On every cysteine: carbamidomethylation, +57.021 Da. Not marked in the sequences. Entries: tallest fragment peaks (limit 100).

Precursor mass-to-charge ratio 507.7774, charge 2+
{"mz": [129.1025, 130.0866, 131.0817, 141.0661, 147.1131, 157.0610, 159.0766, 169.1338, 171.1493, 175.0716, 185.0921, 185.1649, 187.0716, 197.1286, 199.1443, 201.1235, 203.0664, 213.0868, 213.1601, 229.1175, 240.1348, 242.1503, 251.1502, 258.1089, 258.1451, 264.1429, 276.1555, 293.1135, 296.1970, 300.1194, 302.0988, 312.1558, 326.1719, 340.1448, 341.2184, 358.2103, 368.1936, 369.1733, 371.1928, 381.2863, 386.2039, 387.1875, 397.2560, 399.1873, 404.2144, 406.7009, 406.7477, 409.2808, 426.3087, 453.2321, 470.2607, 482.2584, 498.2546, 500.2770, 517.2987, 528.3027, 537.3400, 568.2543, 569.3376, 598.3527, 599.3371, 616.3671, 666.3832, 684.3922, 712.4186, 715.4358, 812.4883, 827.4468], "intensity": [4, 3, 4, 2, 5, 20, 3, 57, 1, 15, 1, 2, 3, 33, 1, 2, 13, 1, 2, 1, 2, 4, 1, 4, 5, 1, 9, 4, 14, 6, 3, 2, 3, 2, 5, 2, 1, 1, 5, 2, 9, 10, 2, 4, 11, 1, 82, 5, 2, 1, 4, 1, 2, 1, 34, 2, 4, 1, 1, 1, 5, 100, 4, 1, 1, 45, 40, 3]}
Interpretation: SDPVVLQEK (prob. 99%)
Mods: none | Calculated mass: 1013.5393 Da | Matched intensity: 88% | Cleavages seen: 7 of 8 | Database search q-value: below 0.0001 | Order taken from the database: S1-D2
Peak annotations: 616.3671 y5+, 406.7477 y7++, 169.1338 int. PV-CO, 715.4358 y6+, 812.4883 y7+, 517.2987 y4+, 197.1286 int. PV, 175.0716 a2+, 296.1970 int. PVV, 203.0664 b2+, 404.2144 y3+, 387.1875 y3-NH3+, 276.1555 y2+, 386.2039 y3-H2O+, 300.1194 b3+, 147.1131 y1+, 258.1451 y2-H2O+, 371.1928 a4+, 341.2184 int. VLQ, 599.3371 y5-NH3+, 409.2808 int. PVVL, 129.1025 y1-H2O+, 537.3400 int. PVVLQ, 666.3832 int. PVVLQE, 470.2607 a5+, 242.1503 int. LQ, 258.1089 int. QE, 399.1873 b4+, 130.0866 y1-NH3+, 213.1601 int. VL, 312.1558 int. DPV, 498.2546 b5+, 185.1649 int. VL-CO, 199.1443 int. VV, 500.2770 y4-NH3+, 598.3527 y5-H2O+, 213.0868 int. DP, 185.0921 int. DP-CO, 171.1493 int. VV-CO
Looks chimeric with: GEDLAMHIK (2+, m/z 507.26): 187.0716 b2+, 302.0988 b3+, 397.2560 y3+, 712.4186 y6+, 827.4468 y7+

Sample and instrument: The origin of the sample is Moorella thermoacetica ATCC 39073. The sample: strain: ATCC 39073. Cleavage enzyme: trypsin. Spectra from Orbitrap Fusion Lumos, fragmentation method HCD.